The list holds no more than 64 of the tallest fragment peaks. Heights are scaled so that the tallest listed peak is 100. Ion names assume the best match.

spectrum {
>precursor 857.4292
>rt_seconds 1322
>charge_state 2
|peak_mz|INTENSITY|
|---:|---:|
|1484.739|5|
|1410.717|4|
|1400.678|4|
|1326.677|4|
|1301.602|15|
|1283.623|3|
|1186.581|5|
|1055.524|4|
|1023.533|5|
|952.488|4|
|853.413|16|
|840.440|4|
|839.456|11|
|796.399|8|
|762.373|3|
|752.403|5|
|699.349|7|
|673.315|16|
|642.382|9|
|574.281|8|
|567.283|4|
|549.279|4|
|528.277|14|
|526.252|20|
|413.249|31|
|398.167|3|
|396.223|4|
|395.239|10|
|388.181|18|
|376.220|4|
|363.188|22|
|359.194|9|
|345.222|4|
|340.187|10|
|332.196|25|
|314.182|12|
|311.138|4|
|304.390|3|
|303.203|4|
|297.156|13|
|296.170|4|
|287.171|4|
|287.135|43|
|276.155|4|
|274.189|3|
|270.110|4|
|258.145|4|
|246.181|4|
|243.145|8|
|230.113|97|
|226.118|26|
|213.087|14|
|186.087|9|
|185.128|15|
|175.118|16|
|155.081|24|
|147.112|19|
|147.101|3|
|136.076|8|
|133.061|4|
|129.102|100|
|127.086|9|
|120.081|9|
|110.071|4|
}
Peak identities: 110.07 (H immonium) | 127.09 (int(GP-CO)) | 133.06 (y1) | 136.08 (Y immonium) | 155.08 (int(GP)) | 186.09 (b2) | 213.09 (y2-NH3) | 230.11 (y2) | 243.15 (int(NK)) | 270.11 (y3-NH3) | 287.14 (y3) | 296.17 (b3-H2O) | 297.16 (b3-NH3) | 314.18 (b3) | 388.18 (y4) | 395.24 (b4-H2O) | 396.22 (b4-NH3) | 413.25 (b4) | 528.28 (b5) | 762.37 (b7) | 796.40 (y8) | 853.41 (y9) | 952.49 (y10) | 1055.52 (b10) | 1186.58 (y12) | 1301.60 (y13) | 1326.68 (b13) | 1400.68 (y14) | 1484.74 (b15)
Suggested sequence: ANKVDYAVGHGTLTGPN (near certain, 99%)
Elemental formula: C74H116N22O25; Matched intensity: 50%; From protein: Dihydrolipoyl dehydrogenase (PCOR1329_LOCUS24523, A0ABN9RX77); Protein positions: 22-38

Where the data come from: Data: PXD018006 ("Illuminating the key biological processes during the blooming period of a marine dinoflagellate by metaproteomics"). The sample was obtained from Prorocentrum donghaiense. Recorded for this sample: material: cells (field phytoplankton); setting: coastal sea, dinoflagellate bloom area; extract: tryptic peptides, high-pH reversed-phase fraction. Proteins were subjected to digestion with trypsin. The measurements used Q Exactive HF as the mass spectrometer and HCD for fragmentation.